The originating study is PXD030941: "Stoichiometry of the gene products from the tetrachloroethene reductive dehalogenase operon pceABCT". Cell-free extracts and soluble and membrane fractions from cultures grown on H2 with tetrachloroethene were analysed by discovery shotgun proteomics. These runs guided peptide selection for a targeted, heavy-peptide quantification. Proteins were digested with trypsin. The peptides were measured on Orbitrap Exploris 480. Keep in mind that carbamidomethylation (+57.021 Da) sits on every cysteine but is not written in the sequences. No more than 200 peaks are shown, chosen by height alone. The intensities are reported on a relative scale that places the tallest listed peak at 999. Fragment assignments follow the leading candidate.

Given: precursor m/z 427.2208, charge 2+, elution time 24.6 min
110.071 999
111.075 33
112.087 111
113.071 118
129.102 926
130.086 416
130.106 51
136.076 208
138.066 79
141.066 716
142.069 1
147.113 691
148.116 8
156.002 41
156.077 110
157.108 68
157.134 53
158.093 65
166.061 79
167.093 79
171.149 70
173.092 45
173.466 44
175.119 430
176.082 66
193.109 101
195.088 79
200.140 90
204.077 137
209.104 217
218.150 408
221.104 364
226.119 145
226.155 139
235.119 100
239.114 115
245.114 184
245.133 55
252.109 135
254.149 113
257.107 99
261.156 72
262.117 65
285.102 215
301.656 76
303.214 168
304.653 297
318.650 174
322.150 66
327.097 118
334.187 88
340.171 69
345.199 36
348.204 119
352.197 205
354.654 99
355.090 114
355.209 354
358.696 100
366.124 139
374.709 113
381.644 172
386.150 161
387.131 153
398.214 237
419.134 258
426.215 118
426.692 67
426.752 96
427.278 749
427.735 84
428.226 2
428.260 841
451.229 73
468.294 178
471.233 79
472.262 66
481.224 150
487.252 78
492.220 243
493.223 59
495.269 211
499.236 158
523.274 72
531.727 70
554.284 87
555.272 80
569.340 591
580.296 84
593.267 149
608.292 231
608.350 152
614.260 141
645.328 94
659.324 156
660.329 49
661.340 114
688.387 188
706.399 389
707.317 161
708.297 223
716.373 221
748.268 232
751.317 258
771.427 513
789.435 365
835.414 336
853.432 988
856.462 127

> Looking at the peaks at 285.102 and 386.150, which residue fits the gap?
Spacing 101.048 -> threonine (T), residue mass 101.048.

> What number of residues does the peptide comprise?
Residues: 7.

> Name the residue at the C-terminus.
It is lysine (K).

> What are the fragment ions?
147.11: y1
218.15: y2
355.21: y3
468.29: y4
569.34: y5
706.40: y6
285.10: b2
386.15: b3
499.24: b4
318.65: b5^2+
129.10: y1-H2O
130.09: y1-NH3
200.14: y2-H2O
688.39: y6-H2O
221.10: b2-CH4SO
322.15: b3-CH4SO
481.22: b4-H2O
257.11: a2
853.43: p
334.19: int(HTI-H2O)
352.20: int(HTI)
110.07: imm. H
111.08: imm. H 13C
130.11: y1-H2O 13C
148.12: y1 13C

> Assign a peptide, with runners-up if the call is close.
M(ox)HTIHAK (99%)

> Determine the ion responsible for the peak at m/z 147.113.
The peak at m/z 147.113 comes from y1, that is, the last residue (K), charge 1+.

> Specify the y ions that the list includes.
y1, y2, y3, y4, y5 and y6.

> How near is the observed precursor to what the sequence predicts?
The deviation from the calculated m/z of 427.2211 is -0.7 ppm.